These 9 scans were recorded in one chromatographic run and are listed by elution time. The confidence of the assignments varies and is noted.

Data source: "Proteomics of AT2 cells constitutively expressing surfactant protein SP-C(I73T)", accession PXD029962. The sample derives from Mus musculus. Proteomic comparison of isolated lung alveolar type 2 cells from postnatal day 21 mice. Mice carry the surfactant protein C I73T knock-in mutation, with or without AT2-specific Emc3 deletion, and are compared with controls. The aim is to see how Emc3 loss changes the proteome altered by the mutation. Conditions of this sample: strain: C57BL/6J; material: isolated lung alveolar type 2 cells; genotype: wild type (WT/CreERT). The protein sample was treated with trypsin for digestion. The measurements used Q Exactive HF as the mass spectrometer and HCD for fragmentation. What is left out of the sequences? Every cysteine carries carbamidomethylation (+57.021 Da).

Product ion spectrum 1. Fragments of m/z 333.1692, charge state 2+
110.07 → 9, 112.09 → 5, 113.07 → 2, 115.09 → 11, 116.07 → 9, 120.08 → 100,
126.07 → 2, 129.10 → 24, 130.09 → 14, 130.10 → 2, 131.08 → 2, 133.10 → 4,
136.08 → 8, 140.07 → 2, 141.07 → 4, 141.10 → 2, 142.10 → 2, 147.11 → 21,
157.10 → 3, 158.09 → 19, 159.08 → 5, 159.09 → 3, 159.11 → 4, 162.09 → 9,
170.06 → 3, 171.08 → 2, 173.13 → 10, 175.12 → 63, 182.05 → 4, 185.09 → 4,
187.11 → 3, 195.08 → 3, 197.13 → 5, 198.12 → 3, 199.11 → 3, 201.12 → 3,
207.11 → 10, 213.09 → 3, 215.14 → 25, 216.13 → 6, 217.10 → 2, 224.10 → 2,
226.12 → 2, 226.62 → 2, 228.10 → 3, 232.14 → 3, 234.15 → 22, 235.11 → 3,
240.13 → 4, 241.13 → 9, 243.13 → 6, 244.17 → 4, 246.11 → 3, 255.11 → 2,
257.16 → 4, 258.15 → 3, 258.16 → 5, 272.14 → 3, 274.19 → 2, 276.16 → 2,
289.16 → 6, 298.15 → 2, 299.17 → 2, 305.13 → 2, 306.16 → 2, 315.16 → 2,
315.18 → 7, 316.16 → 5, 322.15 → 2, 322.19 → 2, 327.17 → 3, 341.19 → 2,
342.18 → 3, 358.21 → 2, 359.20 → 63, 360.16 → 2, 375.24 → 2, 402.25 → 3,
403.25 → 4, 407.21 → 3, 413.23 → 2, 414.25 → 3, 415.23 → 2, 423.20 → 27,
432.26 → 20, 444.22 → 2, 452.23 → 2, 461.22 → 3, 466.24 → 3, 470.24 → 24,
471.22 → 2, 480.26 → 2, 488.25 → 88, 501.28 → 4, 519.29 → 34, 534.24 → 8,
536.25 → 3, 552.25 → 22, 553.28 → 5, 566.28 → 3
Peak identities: none made
Suggested sequence: unidentified
Precursor neutral mass: 664.324 Da

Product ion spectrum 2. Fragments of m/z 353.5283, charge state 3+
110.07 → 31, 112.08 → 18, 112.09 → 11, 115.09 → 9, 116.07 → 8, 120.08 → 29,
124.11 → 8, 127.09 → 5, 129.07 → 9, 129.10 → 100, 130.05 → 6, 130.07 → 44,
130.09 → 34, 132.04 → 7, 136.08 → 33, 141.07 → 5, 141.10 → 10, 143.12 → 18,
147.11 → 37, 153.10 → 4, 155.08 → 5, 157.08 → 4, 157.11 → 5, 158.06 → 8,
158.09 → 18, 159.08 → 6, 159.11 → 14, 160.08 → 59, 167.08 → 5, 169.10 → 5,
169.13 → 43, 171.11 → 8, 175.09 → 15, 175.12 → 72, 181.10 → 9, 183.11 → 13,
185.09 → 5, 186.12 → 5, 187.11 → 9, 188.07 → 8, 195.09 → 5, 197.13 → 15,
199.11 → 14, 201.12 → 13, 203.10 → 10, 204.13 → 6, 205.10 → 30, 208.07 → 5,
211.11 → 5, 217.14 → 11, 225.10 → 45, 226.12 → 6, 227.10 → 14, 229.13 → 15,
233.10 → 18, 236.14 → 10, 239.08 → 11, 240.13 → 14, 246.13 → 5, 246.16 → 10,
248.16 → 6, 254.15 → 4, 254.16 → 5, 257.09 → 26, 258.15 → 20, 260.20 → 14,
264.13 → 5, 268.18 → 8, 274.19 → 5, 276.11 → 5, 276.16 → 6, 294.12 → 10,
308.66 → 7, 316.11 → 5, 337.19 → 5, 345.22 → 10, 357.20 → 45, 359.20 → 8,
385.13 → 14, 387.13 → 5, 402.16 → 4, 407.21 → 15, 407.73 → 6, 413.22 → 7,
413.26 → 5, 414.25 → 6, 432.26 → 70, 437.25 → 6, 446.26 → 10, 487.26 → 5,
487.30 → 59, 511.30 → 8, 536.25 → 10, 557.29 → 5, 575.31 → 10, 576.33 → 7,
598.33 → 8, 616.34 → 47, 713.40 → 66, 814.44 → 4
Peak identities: 112.09 (immonium R-NH3), 185.09 (y(2)-H2O), 203.10 (y(2)), 217.14 (a(2)), 357.20 (y(6)++), 359.20 (y(3)), 407.73 (y(7)++), 487.30 (y(4)), 598.33 (y(5)-H2O), 616.34 (y(5)), 713.40 (y(6)), 814.44 (y(7))
Suggested sequence: LMTPEKRPS, probability 98%
Share of listed intensity explained: 18%
Precursor neutral mass: 1057.563 Da

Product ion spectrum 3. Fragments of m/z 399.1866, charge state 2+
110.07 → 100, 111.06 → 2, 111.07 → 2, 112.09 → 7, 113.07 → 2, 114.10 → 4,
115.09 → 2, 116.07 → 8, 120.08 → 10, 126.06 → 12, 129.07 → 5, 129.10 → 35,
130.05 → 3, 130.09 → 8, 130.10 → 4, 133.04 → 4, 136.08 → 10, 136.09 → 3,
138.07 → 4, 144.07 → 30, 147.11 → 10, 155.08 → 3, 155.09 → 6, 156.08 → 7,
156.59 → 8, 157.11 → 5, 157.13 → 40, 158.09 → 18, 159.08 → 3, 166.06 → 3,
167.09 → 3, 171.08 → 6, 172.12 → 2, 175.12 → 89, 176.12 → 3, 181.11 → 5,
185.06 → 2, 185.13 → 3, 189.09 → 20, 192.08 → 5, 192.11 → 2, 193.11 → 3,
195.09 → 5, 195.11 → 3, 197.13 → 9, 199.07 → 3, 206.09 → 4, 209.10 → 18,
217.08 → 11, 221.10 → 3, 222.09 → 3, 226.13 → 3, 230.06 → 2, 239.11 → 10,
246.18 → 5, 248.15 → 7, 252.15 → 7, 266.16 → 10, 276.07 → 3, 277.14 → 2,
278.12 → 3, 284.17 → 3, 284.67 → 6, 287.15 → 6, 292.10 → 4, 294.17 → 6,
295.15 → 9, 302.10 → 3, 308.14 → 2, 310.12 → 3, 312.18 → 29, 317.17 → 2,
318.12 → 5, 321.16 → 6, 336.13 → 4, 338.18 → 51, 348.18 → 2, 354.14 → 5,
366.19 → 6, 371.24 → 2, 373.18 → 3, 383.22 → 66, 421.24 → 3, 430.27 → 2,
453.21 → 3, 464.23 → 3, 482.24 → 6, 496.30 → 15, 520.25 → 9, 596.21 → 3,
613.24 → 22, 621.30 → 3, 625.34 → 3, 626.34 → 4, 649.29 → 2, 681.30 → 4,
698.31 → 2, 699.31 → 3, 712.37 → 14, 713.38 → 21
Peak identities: none made
Suggested sequence: no reliable match
Precursor neutral mass: 796.359 Da
Some peaks fit a peptide that may have been co-isolated: DTHKSEIAHR/3 at m/z 398.54, with 175.12 (y(1)), 217.08 (b(2)), 312.18 (y(2)), 354.14 (b(3)), 383.22 (y(3)), 482.24 (b(4)), 496.30 (y(4)), 625.34 (y(5)), 698.31 (b(6)), 712.37 (y(6))

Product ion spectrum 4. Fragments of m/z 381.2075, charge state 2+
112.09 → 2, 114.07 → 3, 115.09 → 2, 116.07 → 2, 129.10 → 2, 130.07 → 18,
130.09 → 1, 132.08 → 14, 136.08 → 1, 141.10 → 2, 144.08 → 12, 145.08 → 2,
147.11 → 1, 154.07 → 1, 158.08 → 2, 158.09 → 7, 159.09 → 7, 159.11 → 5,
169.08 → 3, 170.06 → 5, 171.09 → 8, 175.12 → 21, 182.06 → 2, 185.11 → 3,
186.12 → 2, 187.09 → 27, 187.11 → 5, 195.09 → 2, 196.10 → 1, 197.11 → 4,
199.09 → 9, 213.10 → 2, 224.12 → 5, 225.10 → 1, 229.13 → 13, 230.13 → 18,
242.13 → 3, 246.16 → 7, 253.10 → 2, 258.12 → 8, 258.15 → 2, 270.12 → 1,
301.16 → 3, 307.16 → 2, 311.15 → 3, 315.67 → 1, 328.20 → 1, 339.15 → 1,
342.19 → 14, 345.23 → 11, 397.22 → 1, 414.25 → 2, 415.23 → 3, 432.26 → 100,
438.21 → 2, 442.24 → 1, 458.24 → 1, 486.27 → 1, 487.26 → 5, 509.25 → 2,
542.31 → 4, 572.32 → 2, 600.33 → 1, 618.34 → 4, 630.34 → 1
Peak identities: none made
Suggested sequence: not identified
Precursor neutral mass: 760.400 Da

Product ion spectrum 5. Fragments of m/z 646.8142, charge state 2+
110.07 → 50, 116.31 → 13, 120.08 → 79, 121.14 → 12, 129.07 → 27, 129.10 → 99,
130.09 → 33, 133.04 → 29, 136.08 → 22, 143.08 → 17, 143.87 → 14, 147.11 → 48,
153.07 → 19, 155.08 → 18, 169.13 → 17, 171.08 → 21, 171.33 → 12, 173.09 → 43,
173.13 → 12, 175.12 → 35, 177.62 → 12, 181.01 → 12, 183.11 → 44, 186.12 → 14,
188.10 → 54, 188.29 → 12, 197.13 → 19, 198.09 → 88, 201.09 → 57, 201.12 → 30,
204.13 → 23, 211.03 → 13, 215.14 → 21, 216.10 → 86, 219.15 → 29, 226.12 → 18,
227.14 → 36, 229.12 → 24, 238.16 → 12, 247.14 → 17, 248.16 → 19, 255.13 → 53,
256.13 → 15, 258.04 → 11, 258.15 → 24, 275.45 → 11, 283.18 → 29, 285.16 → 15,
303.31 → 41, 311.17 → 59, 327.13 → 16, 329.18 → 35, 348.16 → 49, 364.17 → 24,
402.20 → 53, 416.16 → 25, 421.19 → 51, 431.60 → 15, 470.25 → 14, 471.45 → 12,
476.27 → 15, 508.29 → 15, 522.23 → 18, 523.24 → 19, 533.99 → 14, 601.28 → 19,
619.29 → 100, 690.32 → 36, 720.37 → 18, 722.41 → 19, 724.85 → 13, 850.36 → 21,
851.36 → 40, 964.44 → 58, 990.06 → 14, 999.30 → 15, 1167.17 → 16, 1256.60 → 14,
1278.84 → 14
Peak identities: none made
Suggested sequence: unknown
Precursor neutral mass: 1291.614 Da

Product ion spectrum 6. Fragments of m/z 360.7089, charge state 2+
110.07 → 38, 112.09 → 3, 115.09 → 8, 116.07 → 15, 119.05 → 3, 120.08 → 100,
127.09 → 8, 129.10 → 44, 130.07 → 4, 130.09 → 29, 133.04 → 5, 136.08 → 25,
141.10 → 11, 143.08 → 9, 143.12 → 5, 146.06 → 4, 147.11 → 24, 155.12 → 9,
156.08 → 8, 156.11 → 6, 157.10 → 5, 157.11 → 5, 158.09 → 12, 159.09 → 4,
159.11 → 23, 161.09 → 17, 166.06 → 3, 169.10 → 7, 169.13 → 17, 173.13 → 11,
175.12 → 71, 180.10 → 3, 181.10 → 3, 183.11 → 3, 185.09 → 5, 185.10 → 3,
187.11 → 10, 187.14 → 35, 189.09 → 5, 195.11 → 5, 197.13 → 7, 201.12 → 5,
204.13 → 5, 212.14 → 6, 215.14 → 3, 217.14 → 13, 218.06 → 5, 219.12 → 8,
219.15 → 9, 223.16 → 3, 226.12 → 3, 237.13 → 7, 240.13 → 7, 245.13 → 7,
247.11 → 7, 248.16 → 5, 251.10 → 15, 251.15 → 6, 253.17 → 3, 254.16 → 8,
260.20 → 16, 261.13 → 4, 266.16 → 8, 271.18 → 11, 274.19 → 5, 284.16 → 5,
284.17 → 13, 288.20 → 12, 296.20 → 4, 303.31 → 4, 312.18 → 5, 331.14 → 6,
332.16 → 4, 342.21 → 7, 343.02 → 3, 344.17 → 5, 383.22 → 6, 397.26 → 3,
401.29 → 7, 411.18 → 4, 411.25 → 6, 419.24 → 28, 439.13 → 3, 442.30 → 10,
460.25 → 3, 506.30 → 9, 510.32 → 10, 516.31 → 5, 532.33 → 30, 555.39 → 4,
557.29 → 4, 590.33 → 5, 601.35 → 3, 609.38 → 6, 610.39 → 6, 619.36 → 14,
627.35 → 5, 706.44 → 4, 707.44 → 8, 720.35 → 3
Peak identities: none made
Suggested sequence: no confident match
Precursor neutral mass: 719.403 Da

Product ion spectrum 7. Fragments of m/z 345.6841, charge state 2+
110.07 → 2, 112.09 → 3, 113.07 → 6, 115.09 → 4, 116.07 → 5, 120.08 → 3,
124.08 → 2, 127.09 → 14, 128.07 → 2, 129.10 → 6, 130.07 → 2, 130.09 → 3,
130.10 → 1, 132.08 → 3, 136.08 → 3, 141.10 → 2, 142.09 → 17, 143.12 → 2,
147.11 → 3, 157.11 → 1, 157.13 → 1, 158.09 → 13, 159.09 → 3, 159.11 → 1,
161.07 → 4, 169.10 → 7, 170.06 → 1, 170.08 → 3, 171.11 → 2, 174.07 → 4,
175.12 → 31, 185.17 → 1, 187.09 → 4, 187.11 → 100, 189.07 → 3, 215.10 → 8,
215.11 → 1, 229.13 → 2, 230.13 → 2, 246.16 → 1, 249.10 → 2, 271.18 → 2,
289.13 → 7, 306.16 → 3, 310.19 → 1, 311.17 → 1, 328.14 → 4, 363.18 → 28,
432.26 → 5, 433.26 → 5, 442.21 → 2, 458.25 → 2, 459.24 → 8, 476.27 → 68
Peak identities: none made
Suggested sequence: unidentified
Precursor neutral mass: 689.354 Da

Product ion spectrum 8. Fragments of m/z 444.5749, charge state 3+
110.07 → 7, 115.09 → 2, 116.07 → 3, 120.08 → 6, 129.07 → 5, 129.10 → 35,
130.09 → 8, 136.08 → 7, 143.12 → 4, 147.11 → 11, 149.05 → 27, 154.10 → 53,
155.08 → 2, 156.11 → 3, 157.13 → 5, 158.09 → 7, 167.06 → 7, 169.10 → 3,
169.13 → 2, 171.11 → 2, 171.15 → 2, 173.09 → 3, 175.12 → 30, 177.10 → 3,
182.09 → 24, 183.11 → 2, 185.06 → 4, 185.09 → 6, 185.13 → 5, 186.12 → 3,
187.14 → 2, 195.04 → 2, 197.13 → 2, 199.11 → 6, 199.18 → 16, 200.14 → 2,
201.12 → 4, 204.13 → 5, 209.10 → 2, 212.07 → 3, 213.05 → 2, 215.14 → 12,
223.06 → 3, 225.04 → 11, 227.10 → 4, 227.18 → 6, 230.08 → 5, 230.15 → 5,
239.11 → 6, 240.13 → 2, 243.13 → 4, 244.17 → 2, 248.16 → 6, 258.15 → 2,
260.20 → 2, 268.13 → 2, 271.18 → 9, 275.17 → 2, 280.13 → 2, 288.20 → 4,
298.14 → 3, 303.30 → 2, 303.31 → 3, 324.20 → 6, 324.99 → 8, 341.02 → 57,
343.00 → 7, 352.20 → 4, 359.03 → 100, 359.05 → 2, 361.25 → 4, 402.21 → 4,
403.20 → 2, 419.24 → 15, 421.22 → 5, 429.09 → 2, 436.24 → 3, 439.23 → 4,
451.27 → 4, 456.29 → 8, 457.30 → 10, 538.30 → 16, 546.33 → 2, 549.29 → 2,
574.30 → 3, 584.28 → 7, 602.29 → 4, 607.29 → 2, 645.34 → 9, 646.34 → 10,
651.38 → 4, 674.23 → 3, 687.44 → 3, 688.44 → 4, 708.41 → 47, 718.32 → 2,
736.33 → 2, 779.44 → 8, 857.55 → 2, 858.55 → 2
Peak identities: none made
Suggested sequence: unknown
Precursor neutral mass: 1330.703 Da

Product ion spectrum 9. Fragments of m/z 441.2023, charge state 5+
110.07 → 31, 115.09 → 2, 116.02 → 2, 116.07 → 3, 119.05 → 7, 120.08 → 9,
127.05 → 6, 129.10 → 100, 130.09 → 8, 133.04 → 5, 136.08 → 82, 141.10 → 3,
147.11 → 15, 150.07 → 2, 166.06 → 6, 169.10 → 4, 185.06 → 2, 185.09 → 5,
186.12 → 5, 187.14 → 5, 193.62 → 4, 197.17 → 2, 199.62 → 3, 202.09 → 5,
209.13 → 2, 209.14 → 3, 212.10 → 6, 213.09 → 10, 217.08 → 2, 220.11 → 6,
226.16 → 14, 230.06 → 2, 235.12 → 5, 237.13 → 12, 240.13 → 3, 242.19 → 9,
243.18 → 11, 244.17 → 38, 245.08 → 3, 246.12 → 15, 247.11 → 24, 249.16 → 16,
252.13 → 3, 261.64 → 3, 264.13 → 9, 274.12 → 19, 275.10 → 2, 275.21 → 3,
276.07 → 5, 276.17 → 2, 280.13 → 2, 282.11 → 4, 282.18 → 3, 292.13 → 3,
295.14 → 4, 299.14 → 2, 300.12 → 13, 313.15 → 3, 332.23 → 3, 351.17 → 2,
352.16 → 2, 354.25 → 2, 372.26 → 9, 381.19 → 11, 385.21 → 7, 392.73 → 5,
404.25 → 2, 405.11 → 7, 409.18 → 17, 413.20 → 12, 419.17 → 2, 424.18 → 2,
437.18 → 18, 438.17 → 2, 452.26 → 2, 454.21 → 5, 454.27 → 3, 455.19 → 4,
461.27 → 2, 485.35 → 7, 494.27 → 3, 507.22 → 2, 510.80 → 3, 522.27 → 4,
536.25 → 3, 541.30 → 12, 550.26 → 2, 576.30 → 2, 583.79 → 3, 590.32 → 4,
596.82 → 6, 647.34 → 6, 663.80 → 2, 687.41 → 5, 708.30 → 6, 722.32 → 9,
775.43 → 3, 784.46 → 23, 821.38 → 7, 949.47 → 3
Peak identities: none made
Suggested sequence: unknown
Precursor neutral mass: 2200.975 Da